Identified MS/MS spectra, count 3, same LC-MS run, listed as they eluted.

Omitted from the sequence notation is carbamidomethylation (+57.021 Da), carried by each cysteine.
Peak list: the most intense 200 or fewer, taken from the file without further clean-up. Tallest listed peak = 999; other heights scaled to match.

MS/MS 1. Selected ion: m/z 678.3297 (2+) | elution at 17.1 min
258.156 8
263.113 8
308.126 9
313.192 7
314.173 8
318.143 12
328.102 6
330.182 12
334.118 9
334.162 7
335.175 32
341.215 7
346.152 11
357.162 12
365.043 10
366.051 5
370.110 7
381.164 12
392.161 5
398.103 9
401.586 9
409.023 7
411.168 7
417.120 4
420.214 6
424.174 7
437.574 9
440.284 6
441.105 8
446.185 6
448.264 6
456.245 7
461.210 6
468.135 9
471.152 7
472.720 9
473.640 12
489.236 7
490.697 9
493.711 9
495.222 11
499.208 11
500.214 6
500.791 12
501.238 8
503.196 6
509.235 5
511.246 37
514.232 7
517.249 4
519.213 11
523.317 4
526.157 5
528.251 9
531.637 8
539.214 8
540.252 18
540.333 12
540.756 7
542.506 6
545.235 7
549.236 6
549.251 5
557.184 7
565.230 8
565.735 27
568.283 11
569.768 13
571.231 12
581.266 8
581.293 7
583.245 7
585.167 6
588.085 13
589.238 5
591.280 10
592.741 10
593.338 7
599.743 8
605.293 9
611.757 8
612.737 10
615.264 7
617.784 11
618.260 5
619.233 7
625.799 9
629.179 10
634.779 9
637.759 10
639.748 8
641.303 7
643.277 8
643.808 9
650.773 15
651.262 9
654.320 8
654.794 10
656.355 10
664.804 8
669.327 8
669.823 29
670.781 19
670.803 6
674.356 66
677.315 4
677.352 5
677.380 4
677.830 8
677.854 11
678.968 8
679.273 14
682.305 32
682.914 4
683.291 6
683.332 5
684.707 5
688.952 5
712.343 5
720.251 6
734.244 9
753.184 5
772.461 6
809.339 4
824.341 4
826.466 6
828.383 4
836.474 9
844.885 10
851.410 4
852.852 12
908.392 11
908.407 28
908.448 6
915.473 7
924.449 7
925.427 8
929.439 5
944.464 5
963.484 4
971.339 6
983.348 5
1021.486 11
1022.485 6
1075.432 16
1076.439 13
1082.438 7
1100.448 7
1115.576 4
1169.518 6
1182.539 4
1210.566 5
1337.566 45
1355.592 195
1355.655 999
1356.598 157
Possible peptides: {"GREMAHPELGMK": "strong, 90%"}
PTMs: none
Precursor mass error: -2.7 ppm
Species: Caulobacter vibrioides
Annotation: 318.143 y3-NH3, 335.175 y3, 446.185 b8-NH3²⁺, 448.264 y4, 511.246 b9²⁺, 641.303 y11-NH3²⁺, 656.355 y6-H2O, 669.327 parent-H2O²⁺, 669.823 parent-NH3²⁺, 674.356 y6, 682.305 b6, 908.407 b8, 1021.486 b9, 1022.485 b9 isotope, 1355.655 parent

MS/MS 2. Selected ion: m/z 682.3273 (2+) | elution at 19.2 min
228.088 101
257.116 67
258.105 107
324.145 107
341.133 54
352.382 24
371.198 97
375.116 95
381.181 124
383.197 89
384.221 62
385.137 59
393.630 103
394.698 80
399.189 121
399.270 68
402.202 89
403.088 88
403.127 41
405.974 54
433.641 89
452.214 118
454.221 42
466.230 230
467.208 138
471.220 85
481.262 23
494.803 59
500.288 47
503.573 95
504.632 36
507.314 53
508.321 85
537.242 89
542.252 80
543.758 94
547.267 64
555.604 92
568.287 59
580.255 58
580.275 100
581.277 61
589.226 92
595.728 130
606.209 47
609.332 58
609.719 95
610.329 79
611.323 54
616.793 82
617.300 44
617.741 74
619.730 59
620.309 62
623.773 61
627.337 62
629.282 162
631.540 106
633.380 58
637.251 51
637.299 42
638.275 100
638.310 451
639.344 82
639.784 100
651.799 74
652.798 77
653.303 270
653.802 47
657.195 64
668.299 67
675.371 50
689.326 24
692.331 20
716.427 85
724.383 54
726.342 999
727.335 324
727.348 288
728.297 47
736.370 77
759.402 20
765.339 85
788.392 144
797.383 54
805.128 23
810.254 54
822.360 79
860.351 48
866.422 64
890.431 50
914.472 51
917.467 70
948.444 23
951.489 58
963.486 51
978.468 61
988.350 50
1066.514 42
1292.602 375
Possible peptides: {"ATPEPAAPPQEQGA": "strong, 90%"}
PTMs: none
Precursor mass error: -1.1 ppm
Species: Caulobacter vibrioides
Annotation: 258.105 y3-NH3, 381.181 b4-H2O, 399.189 b4, 452.214 internal-PPQE, 466.230 internal-PEPAA, 580.275 internal-PPQEQ, 581.277 internal-PPQEQ isotope, 620.309 b7-H2O, 629.282 y6, 638.310 b7, 726.342 y7, 727.348 y7 isotope, 797.383 y8, 948.444 y10-NH3, 1292.602 y13

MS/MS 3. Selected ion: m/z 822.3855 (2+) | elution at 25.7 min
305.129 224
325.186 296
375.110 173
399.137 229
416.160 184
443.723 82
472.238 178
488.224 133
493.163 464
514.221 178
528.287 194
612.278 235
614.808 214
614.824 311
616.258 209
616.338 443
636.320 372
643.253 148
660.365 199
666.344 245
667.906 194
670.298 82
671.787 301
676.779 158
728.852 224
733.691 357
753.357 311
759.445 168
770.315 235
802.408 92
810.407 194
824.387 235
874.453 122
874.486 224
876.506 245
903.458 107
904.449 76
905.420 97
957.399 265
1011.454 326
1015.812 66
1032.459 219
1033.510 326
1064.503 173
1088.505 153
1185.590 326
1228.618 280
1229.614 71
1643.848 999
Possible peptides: {"(ac)-MNQPVETDAAQQAAK": "strong, 90%"}
PTMs: acetylation on the N-terminus
Precursor mass error: -3.4 ppm
Species: Caulobacter vibrioides
Annotation: 325.186 internal-QPV, 399.137 b3-NH3, 416.160 b3, 443.723 y9-NH3²⁺, 528.287 y5-NH3, 612.278 b5, 614.808 y12²⁺, 616.338 y6, 802.408 y8, 903.458 y9, 957.399 b8, 1228.618 y12, 1229.614 y12 isotope

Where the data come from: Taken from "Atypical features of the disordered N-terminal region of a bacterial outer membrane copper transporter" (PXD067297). The sample comes from Caulobacter vibrioides NA1000. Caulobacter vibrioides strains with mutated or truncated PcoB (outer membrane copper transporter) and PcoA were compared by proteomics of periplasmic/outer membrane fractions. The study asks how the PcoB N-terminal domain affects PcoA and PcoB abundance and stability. Experimental condition: strain: NA1000; medium: PYE. Proteolysis: trypsin. Instrument for these spectra: timsTOF Pro.